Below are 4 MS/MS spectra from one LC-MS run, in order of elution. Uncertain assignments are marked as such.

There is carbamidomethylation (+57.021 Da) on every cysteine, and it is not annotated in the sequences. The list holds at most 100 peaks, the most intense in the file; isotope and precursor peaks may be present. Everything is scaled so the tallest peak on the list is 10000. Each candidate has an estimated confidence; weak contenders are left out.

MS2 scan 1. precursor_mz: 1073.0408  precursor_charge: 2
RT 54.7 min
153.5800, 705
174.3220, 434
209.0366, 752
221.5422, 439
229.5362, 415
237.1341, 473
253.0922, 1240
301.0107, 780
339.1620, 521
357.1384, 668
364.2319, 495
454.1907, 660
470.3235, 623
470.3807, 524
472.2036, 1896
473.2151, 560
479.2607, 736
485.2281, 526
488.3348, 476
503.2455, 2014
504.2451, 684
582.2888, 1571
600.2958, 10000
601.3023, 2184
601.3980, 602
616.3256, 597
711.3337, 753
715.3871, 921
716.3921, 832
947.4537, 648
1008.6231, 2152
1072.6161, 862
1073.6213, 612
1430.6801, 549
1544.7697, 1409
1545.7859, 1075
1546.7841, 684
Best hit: LLHDHVTMLQNIEPPGSDK selected as M+1
Certainty: 90%
Matched intensity: 67% | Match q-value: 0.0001 | Protein: Uncharacterized protein (NITMOv2_0683, A0A0K2G8D9)
Labelled peaks: int. HV 237.1341; int. HD 253.0922; int. PGSD 357.1384; b3 364.2319; int. PPGSD 454.1907; b4 479.2607; y5-H2O 485.2281; y5 503.2455; y5+i 504.2451; y6-H2O 582.2888; y6 600.2958; y6+i 601.3023; b5 616.3256; y7-H2O 711.3337; b6 715.3871; b6+i 716.3921; b13 1544.7697; b13+i 1545.7859; b13+2i 1546.7841

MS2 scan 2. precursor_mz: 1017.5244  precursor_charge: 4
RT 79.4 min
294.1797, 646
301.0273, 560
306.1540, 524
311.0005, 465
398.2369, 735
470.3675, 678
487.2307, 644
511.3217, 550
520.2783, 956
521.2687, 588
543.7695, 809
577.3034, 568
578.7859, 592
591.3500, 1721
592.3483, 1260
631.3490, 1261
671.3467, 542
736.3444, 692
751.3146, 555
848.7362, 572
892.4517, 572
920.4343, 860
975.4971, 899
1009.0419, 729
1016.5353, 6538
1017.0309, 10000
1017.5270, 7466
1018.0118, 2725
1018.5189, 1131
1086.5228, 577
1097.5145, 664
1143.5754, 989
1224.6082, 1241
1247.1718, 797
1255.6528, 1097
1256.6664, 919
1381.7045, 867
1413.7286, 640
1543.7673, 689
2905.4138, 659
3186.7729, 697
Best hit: APHHSISDAGLVGGGTVPKPGEVSLAHNGVLFLDESPEFK selected as M+1
Certainty: 40%
Other contenders: APHHSISDAGLVGGGTVPKPGEVSLAHN[Deamidated]GVLFLDESPEFK (confidence 15%); something else (confidence 45%)
The 1 Da shift has two readings: isotope or deamidation.
Labelled peaks for the leading candidate: y2 294.1797; b3 306.1540; b10^2 487.2307; y4 520.2783; b11^2 543.7695; y6 736.3444; b11 1086.5228; y10 1224.6082; y23^2 1255.6528

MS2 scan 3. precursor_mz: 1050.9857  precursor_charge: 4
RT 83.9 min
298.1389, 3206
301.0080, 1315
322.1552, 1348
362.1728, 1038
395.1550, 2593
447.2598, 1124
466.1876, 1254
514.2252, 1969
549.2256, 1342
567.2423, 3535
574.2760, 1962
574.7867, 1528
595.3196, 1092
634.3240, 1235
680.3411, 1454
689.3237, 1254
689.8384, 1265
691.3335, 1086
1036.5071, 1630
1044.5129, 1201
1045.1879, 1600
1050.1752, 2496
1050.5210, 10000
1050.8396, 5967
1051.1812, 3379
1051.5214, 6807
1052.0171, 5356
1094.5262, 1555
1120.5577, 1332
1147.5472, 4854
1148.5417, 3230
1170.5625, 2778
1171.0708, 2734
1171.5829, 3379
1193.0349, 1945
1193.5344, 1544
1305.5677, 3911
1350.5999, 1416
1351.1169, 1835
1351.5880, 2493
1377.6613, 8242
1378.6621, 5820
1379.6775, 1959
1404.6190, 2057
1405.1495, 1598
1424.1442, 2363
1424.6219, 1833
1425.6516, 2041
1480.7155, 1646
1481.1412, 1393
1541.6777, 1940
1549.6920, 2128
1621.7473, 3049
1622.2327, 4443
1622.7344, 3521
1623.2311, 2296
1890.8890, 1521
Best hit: EGPEATPYLPNAIFTTNPYCRPDDYGIPVTAQHHDDK selected as M+1
Certainty: 60%
Other contenders: something else (confidence 40%)
Labelled peaks: int. PEA 298.1389; int. TPY 362.1728; b4-H2O 395.1550; b5-H2O 466.1876; y4 514.2252; b6-H2O 567.2423; y10^2 574.2760; y10 1147.5472; y10+i 1148.5417; y23^2 1350.5999; y24^2 1424.1442; y13 1480.7155; y28^2 1621.7473

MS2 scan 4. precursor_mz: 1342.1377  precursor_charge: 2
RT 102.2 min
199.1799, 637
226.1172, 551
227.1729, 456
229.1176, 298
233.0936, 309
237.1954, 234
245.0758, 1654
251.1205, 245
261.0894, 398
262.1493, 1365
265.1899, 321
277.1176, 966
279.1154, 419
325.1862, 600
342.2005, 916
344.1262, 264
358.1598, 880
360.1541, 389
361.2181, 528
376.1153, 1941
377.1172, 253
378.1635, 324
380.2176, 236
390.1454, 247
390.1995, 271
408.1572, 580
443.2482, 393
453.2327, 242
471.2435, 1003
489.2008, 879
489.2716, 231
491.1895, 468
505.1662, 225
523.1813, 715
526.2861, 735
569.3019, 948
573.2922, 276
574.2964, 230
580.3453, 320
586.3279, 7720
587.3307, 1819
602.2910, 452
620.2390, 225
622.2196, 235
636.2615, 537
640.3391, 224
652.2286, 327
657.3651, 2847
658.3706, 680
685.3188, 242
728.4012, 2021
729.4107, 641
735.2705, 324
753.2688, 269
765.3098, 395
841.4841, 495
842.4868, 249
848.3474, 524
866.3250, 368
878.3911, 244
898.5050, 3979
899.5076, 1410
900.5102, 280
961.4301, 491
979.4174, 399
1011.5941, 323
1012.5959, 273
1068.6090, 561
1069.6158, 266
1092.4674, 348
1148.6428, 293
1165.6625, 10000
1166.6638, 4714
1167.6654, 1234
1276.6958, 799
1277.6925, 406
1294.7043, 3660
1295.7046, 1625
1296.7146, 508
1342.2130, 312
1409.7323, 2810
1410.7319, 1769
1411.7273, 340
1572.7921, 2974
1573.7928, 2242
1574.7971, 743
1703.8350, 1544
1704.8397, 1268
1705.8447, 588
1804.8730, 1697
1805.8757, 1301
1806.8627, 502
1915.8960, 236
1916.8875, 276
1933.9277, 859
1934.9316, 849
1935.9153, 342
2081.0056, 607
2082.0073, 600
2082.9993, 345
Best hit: LIDEMFETMYDEPGIGLAAPQVSR selected as M+1
Certainty: 99%
Matched intensity: 91% | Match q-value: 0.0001 | Protein: Peptide deformylase (def, A0A0K2GCZ5)
Labelled peaks: a2 199.1799; int. PQ 226.1172; b2 227.1729; int. ID 229.1176; int. TM 233.0936; int. DE 245.0758; int. MF-CO 251.1205; int. EM 261.0894; y2 262.1493; int. FE 277.1176; int. MF 279.1154; int. PQV 325.1862; b3 342.2005; int. IDE 358.1598; int. FET-H2O 360.1541; y3 361.2181; int. DEM 376.1153; int. DEM+i 377.1172; int. FET 378.1635; int. EMF-H2O 390.1454; int. EMF 408.1572; a4 443.2482; b4-H2O 453.2327; b4 471.2435; int. IDEM 489.2008; y4 489.2716; int. DEMF 523.1813; y5-NH3 569.3019; y5 586.3279; y5+i 587.3307; y6-NH3 640.3391; y6 657.3651; y6+i 658.3706; y7 728.4012; y7+i 729.4107; y8 841.4841; y8+i 842.4868; b7 878.3911; y9 898.5050; y9+i 899.5076; y9+2i 900.5102; b8-H2O 961.4301; y10 1011.5941; y10+i 1012.5959; y11 1068.6090; y11+i 1069.6158; b9-H2O 1092.4674; y12-NH3 1148.6428; y12 1165.6625; y12+i 1166.6638; y12+2i 1167.6654; y13-H2O 1276.6958; y13-H2O+i 1277.6925; y13 1294.7043; y13+i 1295.7046; y13+2i 1296.7146; y14 1409.7323; y14+i 1410.7319; y14+2i 1411.7273; y15 1572.7921; y15+i 1573.7928; y15+2i 1574.7971; y16 1703.8350; y16+i 1704.8397; y16+2i 1705.8447; y17 1804.8730; y17+i 1805.8757; y18-H2O 1915.8960; y18-H2O+i 1916.8875; y18 1933.9277; y18+i 1934.9316; y19 2081.0056; y19+i 2082.0073; y19+2i 2082.9993

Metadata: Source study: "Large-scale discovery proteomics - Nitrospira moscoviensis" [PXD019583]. Species: Nitrospira moscoviensis. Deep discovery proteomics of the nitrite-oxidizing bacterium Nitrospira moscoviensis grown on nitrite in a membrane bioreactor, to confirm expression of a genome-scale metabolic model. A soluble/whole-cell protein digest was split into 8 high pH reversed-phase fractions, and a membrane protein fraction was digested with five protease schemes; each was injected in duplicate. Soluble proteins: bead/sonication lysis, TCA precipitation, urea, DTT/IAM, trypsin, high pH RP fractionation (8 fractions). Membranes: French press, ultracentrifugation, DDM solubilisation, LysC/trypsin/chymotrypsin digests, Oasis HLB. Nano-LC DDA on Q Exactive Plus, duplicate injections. Experimental condition: run type: fraction series; strain: M-1; genome: NZ_CP011801.1; material: cells; medium: NOB mineral salts medium with nitrite; setting: membrane bioreactor, steady state; extract: soluble protein fraction, high pH reversed-phase fractionated; fraction: high pH fraction 6. The proteins had been digested by trypsin.